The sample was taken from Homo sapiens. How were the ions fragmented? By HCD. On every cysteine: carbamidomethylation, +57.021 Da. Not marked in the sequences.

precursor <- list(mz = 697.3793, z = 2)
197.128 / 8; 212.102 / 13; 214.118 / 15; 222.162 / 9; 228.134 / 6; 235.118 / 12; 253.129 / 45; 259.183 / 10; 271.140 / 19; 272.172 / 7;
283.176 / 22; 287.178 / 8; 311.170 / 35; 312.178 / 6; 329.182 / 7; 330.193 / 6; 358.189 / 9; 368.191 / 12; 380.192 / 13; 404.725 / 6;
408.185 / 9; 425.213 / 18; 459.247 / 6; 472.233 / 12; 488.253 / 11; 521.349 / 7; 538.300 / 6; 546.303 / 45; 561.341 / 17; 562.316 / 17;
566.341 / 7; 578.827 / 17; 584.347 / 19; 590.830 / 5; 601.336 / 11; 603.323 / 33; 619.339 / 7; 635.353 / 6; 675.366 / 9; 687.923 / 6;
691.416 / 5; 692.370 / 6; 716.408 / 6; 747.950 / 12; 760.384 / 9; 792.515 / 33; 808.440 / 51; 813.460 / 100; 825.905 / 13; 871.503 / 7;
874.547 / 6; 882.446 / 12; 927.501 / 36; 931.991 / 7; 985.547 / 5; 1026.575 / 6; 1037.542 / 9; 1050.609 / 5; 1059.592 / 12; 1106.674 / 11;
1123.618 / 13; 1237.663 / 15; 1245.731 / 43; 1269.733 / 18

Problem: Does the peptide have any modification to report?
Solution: Yes, it bears carbamylation on the N-terminus.

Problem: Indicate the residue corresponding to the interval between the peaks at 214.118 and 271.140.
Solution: The residue mass of glycine (G) is 57.021, which matches the gap of 57.022.

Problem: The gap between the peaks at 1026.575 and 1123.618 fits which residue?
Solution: The separation is 97.043, consistent with proline (P) at residue mass 97.053.

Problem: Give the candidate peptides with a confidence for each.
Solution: (carb)-IGGPVNPLGPPVPH
Match confidence: firm

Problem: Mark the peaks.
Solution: int GGP (212.102) | b2 (214.118) | y2-H2O (235.118) | y2 (253.129) | b3 (271.140) | int PVN (311.170) | b4 (368.191) | y5 (546.303) | int PLGPPV (561.341) | y11^2 (562.316) | y12^2 (590.830) | y6 (603.323) | y13^2 (619.339) | y7 (716.408) | y8 (813.460) | y9 (927.501) | y10 (1026.575) | y11 (1123.618) | y13 (1237.663)

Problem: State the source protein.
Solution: Far upstream element-binding protein 1 (FUBP1, Q96AE4), residues 447 to 460.

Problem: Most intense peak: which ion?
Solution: At m/z 813.460: y8, corresponding to the last 8 residues (PLGPPVPH), charge 1+.